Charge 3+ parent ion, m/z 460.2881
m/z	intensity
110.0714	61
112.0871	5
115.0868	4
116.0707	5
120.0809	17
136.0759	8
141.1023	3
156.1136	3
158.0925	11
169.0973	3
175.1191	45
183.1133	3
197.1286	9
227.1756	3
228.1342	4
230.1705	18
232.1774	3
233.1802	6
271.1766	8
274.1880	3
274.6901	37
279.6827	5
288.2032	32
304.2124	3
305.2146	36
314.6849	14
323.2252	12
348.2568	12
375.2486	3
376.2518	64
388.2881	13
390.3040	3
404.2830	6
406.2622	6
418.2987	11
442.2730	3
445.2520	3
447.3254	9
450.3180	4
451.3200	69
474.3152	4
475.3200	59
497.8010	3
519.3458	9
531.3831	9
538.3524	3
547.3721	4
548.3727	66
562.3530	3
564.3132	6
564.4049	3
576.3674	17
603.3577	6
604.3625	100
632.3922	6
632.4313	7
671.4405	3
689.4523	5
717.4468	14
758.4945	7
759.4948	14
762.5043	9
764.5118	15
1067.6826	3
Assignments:
451.3200,y1
548.3727,y2
274.6901,y2(2+)
376.2518,b1
475.3200,b2
604.3625,b3
717.4468,b4
348.2568,a1
447.3254,a2
576.3674,a3
689.4523,a4
228.1342,internal LN
305.2146,whole tag
Interpretation: (+304.21)-AVELNPK(+304.21)
Posterior probability: 98%
Chemical formula: C50[13C]14H109N11[15N]4O17
Precursor mass error: -3.8 ppm
Intensity explained: 52%
Cleavages seen: 6 of 6
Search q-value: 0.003
Protein's organism: Homo sapiens
Neutral mass: 1377.842 Da

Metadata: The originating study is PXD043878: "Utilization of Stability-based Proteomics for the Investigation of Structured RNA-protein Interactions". The sample under study is from Homo sapiens. Recorded for this sample: strain: LNCaP; material: nuclear lysate. The protease used was trypsin. Instrument: Orbitrap Exploris 480; fragmentation: HCD.